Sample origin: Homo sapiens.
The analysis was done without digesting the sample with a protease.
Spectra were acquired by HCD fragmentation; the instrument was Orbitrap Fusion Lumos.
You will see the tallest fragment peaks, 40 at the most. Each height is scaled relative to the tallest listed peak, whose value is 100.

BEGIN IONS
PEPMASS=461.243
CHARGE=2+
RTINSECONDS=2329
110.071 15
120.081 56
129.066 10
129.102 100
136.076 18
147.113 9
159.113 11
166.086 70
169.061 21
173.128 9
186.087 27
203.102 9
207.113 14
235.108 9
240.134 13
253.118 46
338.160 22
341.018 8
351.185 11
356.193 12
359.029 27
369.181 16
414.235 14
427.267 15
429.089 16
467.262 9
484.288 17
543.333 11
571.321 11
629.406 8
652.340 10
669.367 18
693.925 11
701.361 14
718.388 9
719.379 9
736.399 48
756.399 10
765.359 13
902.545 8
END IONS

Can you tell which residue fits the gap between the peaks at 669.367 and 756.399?
The difference is 87.032, which corresponds to serine (S), residue mass 87.032.

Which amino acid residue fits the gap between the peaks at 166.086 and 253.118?
The distance between the peaks is 87.032, which fits the residue mass of serine (S), 87.032.

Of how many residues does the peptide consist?
The peptide has 9 residues.

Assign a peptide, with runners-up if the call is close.
GQKLGGQSF
Confidence: 99%

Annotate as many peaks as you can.
166.09 -> y1 +F, 253.12 -> y2 +S, 736.40 -> y7, 186.09 -> b2 +GQ, 427.27 -> b4 +KL, 484.29 -> b5 +G, 669.37 -> b7 +GQ, 756.40 -> b8 +S, 235.11 -> y2-H2O, 718.39 -> y7-H2O, 719.38 -> y7-NH3, 169.06 -> b2-NH3, 467.26 -> b5-NH3, 652.34 -> b7-NH3, 356.19 -> int. LGGQ, 120.08 -> Imm-F